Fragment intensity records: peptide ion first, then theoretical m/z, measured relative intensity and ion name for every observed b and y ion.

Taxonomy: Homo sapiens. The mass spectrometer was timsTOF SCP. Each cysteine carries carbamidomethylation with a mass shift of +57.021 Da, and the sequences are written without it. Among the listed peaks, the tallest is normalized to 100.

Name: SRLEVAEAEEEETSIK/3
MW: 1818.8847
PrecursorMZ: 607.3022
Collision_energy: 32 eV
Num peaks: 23
260.197 60 y2
347.229 38 y3
357.224 35 b3
393.211 54 b7++
428.730 64 b8++
448.277 21 y4
486.267 80 b4
493.251 41 b9++
577.319 88 y5
582.767 66 y10++
585.336 52 b5
656.373 62 b6
706.362 100 y6
785.415 88 b7
835.404 65 y7
837.397 48 b15++
856.452 25 b8
964.447 92 y8
985.495 34 b9
1035.484 60 y9
1114.537 30 b10
1164.527 38 y10
1372.623 34 b12

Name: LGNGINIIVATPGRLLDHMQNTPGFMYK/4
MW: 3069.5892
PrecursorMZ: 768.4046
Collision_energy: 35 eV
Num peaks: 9
285.156 68 b3
342.177 100 b4
441.217 70 y3
569.304 30 b6
682.388 53 b7
742.359 80 y6
925.956 7 y15++
1138.569 84 y20++
1165.126 7 b22++

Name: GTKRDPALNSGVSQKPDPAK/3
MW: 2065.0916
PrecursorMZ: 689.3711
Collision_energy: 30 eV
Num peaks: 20
315.203 85 y3
363.698 83 b7++
443.272 42 b4
485.272 51 y9++
520.778 75 b10++
527.282 76 y5
549.289 15 b11++
558.299 75 b5
598.823 83 b12++
642.339 41 b13++
655.377 50 y6
726.389 46 b7
839.473 13 b8
870.468 49 y8
876.455 100 b17++
954.518 63 y18++
960.500 58 b19++
969.536 35 y9
1026.558 67 y10
1196.638 44 b12

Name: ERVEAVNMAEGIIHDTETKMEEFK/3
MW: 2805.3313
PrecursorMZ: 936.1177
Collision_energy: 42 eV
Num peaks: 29
286.151 51 b2
294.181 45 y2
423.224 45 y3
465.229 15 b8++
500.748 100 b9++
514.262 24 b4
552.266 45 y4
565.269 78 b10++
571.774 81 y9++
585.299 48 b5
593.780 46 b11++
629.287 46 y10++
650.322 43 b12++
683.307 20 y5
697.816 64 y11++
706.864 79 b13++
754.359 91 y12++
775.393 59 b14++
798.410 23 b7
811.402 34 y6
839.411 32 y14++
883.431 38 b16++
903.933 50 y15++
912.450 52 y7
929.451 56 b8
1000.488 51 b9
1041.492 26 y8
1257.086 41 b22++
1394.626 19 y11

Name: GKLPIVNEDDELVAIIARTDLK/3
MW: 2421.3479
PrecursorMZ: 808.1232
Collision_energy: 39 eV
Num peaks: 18
260.197 34 y2
299.208 78 b3
500.811 100 y9++
509.345 65 b5
550.345 44 y10++
605.801 92 b11++
608.413 27 b6
703.410 37 y6
722.456 32 b7
786.436 54 y14++
816.494 67 y7
907.978 74 y16++
929.578 44 y8
957.513 50 y17++
1000.615 23 y9
1014.055 79 y18++
1062.581 70 y19++
1119.123 38 y20++

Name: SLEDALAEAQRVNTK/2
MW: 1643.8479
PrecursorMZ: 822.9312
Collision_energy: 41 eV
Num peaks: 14
330.166 65 b3
362.203 76 y3
445.193 69 b4
461.272 29 y4
516.230 100 b5
617.373 40 y5
629.314 66 b6
700.351 48 b7
745.432 52 y6
816.469 37 y7
829.394 64 b8
945.511 68 y8
1016.548 7 y9
1129.632 29 y10

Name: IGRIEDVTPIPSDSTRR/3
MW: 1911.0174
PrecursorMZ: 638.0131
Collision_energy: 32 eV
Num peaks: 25
260.154 82 y4++
317.667 58 y5++
327.214 32 b3
342.687 53 b6++
361.183 49 y6++
409.709 100 y7++
442.745 61 b8++
491.272 82 b9++
514.778 77 y9++
519.300 43 y4
565.302 40 y10++
569.341 57 b5
614.836 45 y11++
634.327 31 y5
672.349 54 y12++
684.367 64 b6
721.359 28 y6
736.871 20 y13++
783.436 45 b7
818.411 58 y7
869.460 27 b16++
884.484 25 b8
931.496 46 y8
1028.548 25 y9
1094.620 31 b10

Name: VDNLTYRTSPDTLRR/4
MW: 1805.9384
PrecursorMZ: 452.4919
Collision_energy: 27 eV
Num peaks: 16
273.180 75 y4++
329.146 26 b3
331.220 40 y2
379.219 63 y6++
422.735 100 y7++
442.230 73 b4
444.304 65 y3
473.259 71 y8++
545.352 63 y4
632.841 43 y10++
660.379 9 y5
683.365 62 y11++
706.341 28 b6
739.907 42 y12++
757.432 12 y6
844.464 34 y7

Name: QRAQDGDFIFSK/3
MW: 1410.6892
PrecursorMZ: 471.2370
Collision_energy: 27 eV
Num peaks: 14
234.145 56 y2
285.167 61 b2
328.659 85 b6++
356.204 100 b3
381.213 44 y3
484.263 39 b4
494.297 54 y4
599.290 75 b5
641.366 48 y5
756.393 52 y6
771.338 6 b7
813.414 56 y7
918.406 76 b8
928.441 32 y8

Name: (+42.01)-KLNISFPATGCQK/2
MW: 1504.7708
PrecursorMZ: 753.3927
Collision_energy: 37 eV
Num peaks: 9
275.171 64 y2
284.197 74 b2
398.240 100 b3
511.324 41 b4
593.271 45 y5
598.356 64 b5
908.429 58 y8
913.514 41 b8
995.461 41 y9

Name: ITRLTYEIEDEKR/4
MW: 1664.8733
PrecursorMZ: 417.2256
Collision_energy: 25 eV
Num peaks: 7
432.257 89 y3
547.283 100 y4
585.372 98 b5
676.326 84 y5
789.410 73 y6
877.478 65 b7
1081.516 38 y8

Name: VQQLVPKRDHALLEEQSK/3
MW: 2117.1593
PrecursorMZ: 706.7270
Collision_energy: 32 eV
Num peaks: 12
234.145 71 y2
356.193 34 b3
469.277 48 b4
491.246 43 y4
568.345 39 b5
620.289 100 y5
733.373 63 y6
775.918 78 y13++
881.994 73 y15++
943.018 45 b16++
946.023 74 y16++
986.534 52 b17++

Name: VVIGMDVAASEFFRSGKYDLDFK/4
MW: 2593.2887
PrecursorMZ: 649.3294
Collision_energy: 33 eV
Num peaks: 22
294.181 100 y2
369.250 18 b4
409.208 21 y3
500.290 35 b5
522.292 47 y4
614.820 26 y10++
615.317 24 b6
637.319 34 y5
714.385 30 b7
761.888 25 y12++
761.890 44 b14++
785.423 32 b8
800.383 14 y6
826.409 29 y13++
869.925 63 y14++
905.444 43 y15++
928.477 33 y7
940.963 44 y16++
990.497 20 y17++
1048.010 44 y18++
1113.530 35 y19++
1142.041 21 y20++

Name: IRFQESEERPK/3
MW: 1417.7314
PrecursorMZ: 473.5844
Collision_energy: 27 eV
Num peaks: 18
265.158 29 y4++
270.192 31 b2
337.685 48 b5++
373.196 51 y6++
381.201 50 b6++
400.267 23 y3
417.261 45 b3
437.717 46 y7++
529.309 62 y4
545.319 100 b4
588.294 61 b9++
658.352 58 y5
674.362 90 b5
745.384 30 y6
761.394 9 b6
874.427 55 y7
890.437 4 b7
1019.479 47 b8